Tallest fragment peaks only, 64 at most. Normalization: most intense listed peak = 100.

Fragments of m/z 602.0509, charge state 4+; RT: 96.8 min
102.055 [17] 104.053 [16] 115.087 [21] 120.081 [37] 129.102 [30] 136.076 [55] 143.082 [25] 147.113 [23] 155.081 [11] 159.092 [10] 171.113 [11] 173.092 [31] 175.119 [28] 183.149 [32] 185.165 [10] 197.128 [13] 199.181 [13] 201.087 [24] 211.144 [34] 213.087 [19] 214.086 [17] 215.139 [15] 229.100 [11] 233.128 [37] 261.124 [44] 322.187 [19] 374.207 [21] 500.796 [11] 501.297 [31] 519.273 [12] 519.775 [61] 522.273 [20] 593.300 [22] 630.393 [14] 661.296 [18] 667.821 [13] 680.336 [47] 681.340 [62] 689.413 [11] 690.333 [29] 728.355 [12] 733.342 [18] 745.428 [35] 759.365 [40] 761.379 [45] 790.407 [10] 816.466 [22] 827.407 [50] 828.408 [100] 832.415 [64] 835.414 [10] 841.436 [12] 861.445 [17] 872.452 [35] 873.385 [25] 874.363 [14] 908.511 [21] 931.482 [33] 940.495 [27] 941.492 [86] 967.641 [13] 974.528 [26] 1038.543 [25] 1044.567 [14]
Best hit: AELDKNGLVMASGHFSPDFLEK (confidence 0.90)
PTMs: none
Molecular formula: C107H165N27O34S
Mass error: +0.5 ppm
Explained intensity: 16%
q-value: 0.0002
Measured neutral mass: 2404.174 Da
Stretches of unproven order: A1-E2, L3-G7, A11-F15, S16-E21
Peak identities:
102.055 [17](immonium E) 104.053 [16](immonium M) 115.087 [21](?) 120.081 [37](immonium F) 129.102 [30](y1-H2O) 136.076 [55](?) 143.082 [25](?) 147.113 [23](y1) 155.081 [11](?) 159.092 [10](?) 171.113 [11](?) 173.092 [31](a2) 175.119 [28](?) 183.149 [32](?) 185.165 [10](?) 197.128 [13](?) 199.181 [13](?) 201.087 [24](b2) 211.144 [34](?) 213.087 [19](?) 214.086 [17](?) 215.139 [15](?) 229.100 [11](?) 233.128 [37](?) 261.124 [44](?) 322.187 [19](?) 374.207 [21](?) 500.796 [11](?) 501.297 [31](?) 519.273 [12](y4-NH3) 519.775 [61](?) 522.273 [20](?) 593.300 [22](?) 630.393 [14](?) 661.296 [18](?) 667.821 [13](y12^2) 680.336 [47](?) 681.340 [62](?) 689.413 [11](?) 690.333 [29](?) 728.355 [12](b7) 733.342 [18](y13^2) 745.428 [35](?) 759.365 [40](?) 761.379 [45](?) 790.407 [10](?) 816.466 [22](?) 827.407 [50](?) 828.408 [100](?) 832.415 [64](?) 835.414 [10](y7) 841.436 [12](b8) 861.445 [17](?) 872.452 [35](?) 873.385 [25](?) 874.363 [14](?) 908.511 [21](?) 931.482 [33](?) 940.495 [27](b9) 941.492 [86](?) 967.641 [13](?) 974.528 [26](?) 1038.543 [25](?) 1044.567 [14](?)
Another precursor seems to contribute: YPLFSAAEFR, charge 2, m/z 600.81; its peaks: y1 = 175.119; b2 = 261.124; y2 = 322.187; b3 = 374.207; y5 = 593.300; y6 = 680.336; y7 = 827.407

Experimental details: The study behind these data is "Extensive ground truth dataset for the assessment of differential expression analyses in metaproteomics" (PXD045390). Protein cleavage by trypsin. Tandem mass spectra were obtained on Orbitrap Exploris 480 by means of HCD fragmentation.